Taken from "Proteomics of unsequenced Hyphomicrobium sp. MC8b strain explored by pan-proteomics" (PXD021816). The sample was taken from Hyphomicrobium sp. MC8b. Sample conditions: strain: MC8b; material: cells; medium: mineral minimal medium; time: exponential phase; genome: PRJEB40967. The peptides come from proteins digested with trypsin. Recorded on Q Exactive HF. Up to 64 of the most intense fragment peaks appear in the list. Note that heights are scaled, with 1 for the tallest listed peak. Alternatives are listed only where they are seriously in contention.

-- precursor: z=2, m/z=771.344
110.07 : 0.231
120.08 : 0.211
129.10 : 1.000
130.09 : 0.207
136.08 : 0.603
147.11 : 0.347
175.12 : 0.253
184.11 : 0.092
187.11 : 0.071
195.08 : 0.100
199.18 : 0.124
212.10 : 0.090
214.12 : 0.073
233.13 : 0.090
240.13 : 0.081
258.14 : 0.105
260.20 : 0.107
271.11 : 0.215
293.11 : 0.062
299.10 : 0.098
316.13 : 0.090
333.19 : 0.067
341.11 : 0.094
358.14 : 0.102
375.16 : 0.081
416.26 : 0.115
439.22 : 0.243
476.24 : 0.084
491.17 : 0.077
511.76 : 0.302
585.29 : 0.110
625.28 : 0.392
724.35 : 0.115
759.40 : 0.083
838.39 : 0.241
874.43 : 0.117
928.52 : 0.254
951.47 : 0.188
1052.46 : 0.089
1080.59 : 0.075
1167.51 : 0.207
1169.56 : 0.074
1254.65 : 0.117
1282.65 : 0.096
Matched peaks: 129.10 (y1-H2O+), 136.08 (Imm-Y), 625.28 (y5+), 147.11 (y1+), 439.22 (y3+), 838.39 (y7+), 1167.51 (y10+), 130.09 (y1-NH3+), 724.35 (y6+), 258.14 (y2-H2O+), 358.14 (b3-NH3+), 195.08 (b2-NH3+), 184.11 (a2+), 212.10 (b2+), 375.16 (b3+)
Match: NPYDDVNVGEYEK, 99%
Mods: none | Formula: C67H96N16O26 | Stretches of unproven order: N1-P2, D4-V6, G9-E10, Y11-E12